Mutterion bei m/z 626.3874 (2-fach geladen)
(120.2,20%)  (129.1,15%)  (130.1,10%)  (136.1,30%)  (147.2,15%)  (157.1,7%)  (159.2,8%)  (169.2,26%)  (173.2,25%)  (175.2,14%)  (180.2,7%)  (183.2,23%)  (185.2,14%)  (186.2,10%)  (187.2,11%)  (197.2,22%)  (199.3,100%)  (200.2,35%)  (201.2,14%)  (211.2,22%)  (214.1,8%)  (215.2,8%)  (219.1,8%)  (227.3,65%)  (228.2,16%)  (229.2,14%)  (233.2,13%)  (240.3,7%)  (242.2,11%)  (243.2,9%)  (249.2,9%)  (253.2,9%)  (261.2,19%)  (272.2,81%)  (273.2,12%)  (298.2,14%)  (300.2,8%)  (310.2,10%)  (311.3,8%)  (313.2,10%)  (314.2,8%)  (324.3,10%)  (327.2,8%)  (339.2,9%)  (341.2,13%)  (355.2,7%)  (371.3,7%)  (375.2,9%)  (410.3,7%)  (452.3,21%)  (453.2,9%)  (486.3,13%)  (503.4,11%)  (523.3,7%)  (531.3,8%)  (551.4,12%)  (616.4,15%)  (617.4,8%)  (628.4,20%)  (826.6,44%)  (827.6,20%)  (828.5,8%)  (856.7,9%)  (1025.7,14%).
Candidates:
1) LIAQPLIQVEK 0.99
Elemental formula: C58H102N14O16 | Backbone bonds with an ion: 8 of 10 | Species: Apis mellifera | Neutral mass: 1250.760 Da
Identified fragments: 147.2 (y1), 375.2 (y3), 503.4 (y4), 616.4 (y5), 826.6 (y7), 1025.7 (y9), 227.3 (b2), 298.2 (b3), 523.3 (b5), 129.1 (y1-H2O), 486.3 (y4-NH3), 199.3 (a2), 827.6 (y7 iso1)

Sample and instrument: The sample was sourced from Apis mellifera. Sample conditions: material: hemocytes; extract: cell-surface tryptic shaving peptides. Proteins were subjected to digestion with trypsin. How were the spectra acquired? On Orbitrap Exploris 240, using HCD. The fragment scans are low resolution (about ±0.5 m/z).